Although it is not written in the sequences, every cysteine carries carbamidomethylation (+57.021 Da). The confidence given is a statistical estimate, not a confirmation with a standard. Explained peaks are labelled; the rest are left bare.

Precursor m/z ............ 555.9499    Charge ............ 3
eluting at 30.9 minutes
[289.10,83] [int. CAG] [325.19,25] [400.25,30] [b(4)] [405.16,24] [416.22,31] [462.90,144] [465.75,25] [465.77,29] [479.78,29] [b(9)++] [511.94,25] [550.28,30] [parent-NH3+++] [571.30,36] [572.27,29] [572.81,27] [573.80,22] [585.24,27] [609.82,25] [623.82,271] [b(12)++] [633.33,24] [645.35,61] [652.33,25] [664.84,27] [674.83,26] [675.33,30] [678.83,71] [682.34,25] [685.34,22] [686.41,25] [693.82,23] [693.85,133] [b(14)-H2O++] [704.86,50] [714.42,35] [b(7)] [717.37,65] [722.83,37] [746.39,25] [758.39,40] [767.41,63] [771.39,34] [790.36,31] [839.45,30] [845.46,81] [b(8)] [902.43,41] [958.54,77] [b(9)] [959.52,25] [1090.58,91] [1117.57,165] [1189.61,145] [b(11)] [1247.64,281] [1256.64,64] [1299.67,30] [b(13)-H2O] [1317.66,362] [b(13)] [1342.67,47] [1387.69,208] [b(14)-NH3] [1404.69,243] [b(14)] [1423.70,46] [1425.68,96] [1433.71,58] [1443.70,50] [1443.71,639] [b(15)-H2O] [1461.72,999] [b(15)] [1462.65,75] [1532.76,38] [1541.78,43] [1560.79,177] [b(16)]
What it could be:
* GTKIKDAMICAGASGVS | high, 99%
Intensity explained: 61%
Cleavages seen: 10 of 16
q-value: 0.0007
Source protein: Chymotrypsinogen A (P00766)
Taxon: Bos taurus
Cleavage: one end was not made by the enzyme
Order not fixed by the main ion series: G1-I4, K5-A7, C10-A11

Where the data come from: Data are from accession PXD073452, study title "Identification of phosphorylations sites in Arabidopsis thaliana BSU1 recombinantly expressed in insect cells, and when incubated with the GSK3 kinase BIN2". The sample originates from Arabidopsis thaliana. The protease here was chymotrypsin.